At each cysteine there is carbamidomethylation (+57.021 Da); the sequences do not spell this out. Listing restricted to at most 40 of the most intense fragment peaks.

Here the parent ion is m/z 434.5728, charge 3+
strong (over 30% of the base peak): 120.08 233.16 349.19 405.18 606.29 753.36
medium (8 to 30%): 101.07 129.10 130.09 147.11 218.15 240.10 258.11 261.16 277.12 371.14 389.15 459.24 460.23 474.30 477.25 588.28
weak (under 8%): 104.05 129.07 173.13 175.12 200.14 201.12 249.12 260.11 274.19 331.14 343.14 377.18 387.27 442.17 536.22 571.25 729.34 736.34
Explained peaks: y1 = 175.12, y2 = 274.19, y3 = 387.27, y4 = 474.30, b7 = 729.34
Leading candidate: VKAEEDGVSLVR (confidence 90%)
Modified residues: none | Calculated monoisotopic mass: 1300.6987 Da | Precursor error: -1.6 ppm | Bonds covered: 5 of 11 | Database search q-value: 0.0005 | Protein: Uncharacterized protein (PBR_1468, D8DTI4) | Protein positions: 814-825 | Protein's organism: Segatella baroniae | Neutral mass: 1300.697 Da | Residues whose order the peaks leave open: V1-G7
Looks chimeric with: IFEQMAK, 2+, precursor 433.72. Ions: y1 = 147.11, y2 = 218.15, b2 = 261.16, y3 = 349.19, y4 = 477.25, y5 = 606.29, y6 = 753.36

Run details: organism=Segatella baroniae B14. Conditions of this sample: strain: B14; material: cells; medium: M2-B. Enzyme used for proteolysis: trypsin. Measured on Q Exactive HF (HCD).